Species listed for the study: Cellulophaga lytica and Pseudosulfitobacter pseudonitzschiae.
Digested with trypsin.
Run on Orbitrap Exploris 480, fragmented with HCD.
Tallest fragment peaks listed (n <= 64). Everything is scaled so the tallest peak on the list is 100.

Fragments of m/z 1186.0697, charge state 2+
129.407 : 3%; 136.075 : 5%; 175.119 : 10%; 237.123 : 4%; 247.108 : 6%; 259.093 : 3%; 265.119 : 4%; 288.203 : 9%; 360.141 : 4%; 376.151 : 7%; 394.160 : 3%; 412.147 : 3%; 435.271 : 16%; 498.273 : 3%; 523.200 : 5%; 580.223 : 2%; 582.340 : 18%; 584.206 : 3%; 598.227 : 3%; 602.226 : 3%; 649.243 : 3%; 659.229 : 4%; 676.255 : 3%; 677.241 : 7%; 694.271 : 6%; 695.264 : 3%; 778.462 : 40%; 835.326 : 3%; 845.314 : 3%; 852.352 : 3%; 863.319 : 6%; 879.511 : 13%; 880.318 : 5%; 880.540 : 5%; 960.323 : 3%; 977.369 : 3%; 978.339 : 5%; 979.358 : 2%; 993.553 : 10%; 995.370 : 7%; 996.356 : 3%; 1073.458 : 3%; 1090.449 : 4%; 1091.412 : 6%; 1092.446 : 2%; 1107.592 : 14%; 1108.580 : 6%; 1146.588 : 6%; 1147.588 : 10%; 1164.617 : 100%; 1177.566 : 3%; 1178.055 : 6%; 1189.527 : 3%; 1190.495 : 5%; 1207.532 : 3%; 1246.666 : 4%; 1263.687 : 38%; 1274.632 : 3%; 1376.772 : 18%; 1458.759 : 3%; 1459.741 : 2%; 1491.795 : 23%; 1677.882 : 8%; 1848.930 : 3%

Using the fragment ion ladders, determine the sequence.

The precursor is at m/z 1186.0697, its charge is 2+, and its neutral mass is 2370.125 Da.

y ladder from the C-terminus, baseline water + proton = 19.018:
y1 175.119: +156.101 = R
y2 288.203: +113.084 = L/I
y3 435.271: +147.068 = F
y4 582.340: +147.069 = F
y6 778.462: +196.122 = a gap (could be P + V, in either order)
y7 879.511: +101.049 = T
y8 993.553: +114.042 = N
y9 1107.592: +114.039 = N
y10 1164.617: +57.025 = G
y11 1263.687: +99.070 = V
y12 1376.772: +113.085 = L/I
y13 1491.795: +115.023 = D
y14 1677.882: +186.087 = W
y16 1848.930: +171.048 = a gap (could be G + N, in either order)
Subtract the last y ion from the whole peptide (MH+): 522.20 = an unassigned stretch

b ions in order from the N-terminus, measured from a proton (1.007):
b2 265.119: +264.112 = a gap (could be T + Y, in either order)
b3 394.160: +129.041 = E
b4 523.200: +129.040 = E
b5 580.223: +57.023 = G
b6 694.271: +114.048 = N
b8 995.370: +301.099 = a gap (could be D + W, in either order)
b10 1207.532: +212.162 = a gap (could be L/I + V, in either order)

Sequence with mass gaps: [gap 264.112]EEGNWDLVGNNT[gap 196.122]FFLR. Mass does not tell L from I, so L stands for either.

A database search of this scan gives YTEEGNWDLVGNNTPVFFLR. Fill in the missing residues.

YT weighs 264.111, for the gap of 264.112.
PV weighs 196.121, for the gap of 196.122.
Its calculated mass is 2370.128 Da, and the precursor gives 2370.125.

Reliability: high
Fragment assignments:
| m/z | ion |
|---|---|
| 136.075 | imm(Y) |
| 175.119 | y1 |
| 237.123 | a2 |
| 247.108 | b2-H2O |
| 259.093 | int. EE |
| 265.119 | b2 |
| 288.203 | y2 |
| 360.141 | int. TEE |
| 376.151 | b3-H2O |
| 394.160 | b3 |
| 435.271 | y3 |
| 523.200 | b4 |
| 580.223 | b5 |
| 582.340 | y4 |
| 676.255 | b6-H2O |
| 677.241 | b6-NH3 |
| 694.271 | b6 |
| 778.462 | y6 |
| 863.319 | b7-NH3 |
| 879.511 | y7 |
| 977.369 | b8-H2O |
| 978.339 | b8-NH3 |
| 993.553 | y8 |
| 995.370 | b8 |
| 1090.449 | b9-H2O |
| 1107.592 | y9 |
| 1146.588 | y10-H2O |
| 1147.588 | y10-NH3 |
| 1164.617 | y10 |
| 1177.566 | prec-NH3 2+ |
| 1189.527 | b10-H2O |
| 1190.495 | b10-NH3 |
| 1207.532 | b10 |
| 1246.666 | y11-NH3 |
| 1263.687 | y11 |
| 1376.772 | y12 |
| 1491.795 | y13 |
| 1677.882 | y14 |
| 1848.930 | y16 |